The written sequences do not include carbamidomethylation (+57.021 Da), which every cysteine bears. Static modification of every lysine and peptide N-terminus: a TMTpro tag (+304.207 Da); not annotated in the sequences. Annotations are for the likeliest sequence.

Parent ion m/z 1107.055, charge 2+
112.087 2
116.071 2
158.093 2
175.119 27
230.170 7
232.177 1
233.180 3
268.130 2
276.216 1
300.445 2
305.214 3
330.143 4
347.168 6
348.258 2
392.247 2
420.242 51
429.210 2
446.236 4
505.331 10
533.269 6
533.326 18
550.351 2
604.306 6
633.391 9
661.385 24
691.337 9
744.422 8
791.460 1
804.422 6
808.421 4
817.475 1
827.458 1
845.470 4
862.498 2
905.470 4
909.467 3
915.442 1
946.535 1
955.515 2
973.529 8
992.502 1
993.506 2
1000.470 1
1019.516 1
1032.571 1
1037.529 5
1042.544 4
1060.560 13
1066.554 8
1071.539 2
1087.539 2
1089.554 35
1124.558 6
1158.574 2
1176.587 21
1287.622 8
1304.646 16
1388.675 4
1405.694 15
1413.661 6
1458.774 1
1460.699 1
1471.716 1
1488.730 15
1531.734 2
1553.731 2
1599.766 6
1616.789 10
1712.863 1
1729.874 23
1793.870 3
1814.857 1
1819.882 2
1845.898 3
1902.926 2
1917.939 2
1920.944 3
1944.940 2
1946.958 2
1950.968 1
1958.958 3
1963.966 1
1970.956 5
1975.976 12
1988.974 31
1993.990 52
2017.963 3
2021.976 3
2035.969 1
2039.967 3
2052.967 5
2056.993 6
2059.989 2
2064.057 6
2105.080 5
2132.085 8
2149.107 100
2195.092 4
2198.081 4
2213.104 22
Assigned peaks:
R-17 immonium 112.087
y1-17 158.093
y1 175.119
intact tag 305.214
y3-17 330.143
y3 347.168
a1 392.247
b1 420.242
y4-17 429.210
y4 446.236
a2 505.331
y5 533.269
b2 533.326
y6 604.306
a3 633.391
b3 661.385
y7 691.337
b4-64 744.422
y8 804.422
b4 808.421
b5-64 845.470
y9 905.470
b5 909.467
b6-64 973.529
y10 992.502
y10 13C 993.506
b6-18 1019.516
b6 1037.529
b7-64 1060.560
y11-18 1071.539
y11 1089.554
b7 1124.558
y12-18 1158.574
y12 1176.587
y13-17 1287.622
y13 1304.646
y14-17 1388.675
y14 1405.694
b11-64 1458.774
y15-64 1488.730
y16-64 1616.789
y17-64 1729.874
y17 1793.870
b17-17 2021.976
p 2213.104
Rank 1: DIQM[Oxidation]TQSPSTLSASVGDR
Confidence: 99%
Other possibilities: nothing close
Mods: oxidation on M4; Explained intensity: 56%; Observed mass: 2212.095 Da

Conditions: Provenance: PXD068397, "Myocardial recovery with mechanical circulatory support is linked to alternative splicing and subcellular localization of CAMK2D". The material is from Homo sapiens. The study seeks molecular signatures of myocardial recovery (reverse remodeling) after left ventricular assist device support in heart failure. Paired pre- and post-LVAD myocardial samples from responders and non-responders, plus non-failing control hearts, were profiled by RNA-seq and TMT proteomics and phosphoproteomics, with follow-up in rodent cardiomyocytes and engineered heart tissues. enzyme=trypsin. What were the spectra measured on? Q Exactive HF-X. Multiply charged fragments may be listed at their singly charged m/z, since the data were charge-deconvoluted.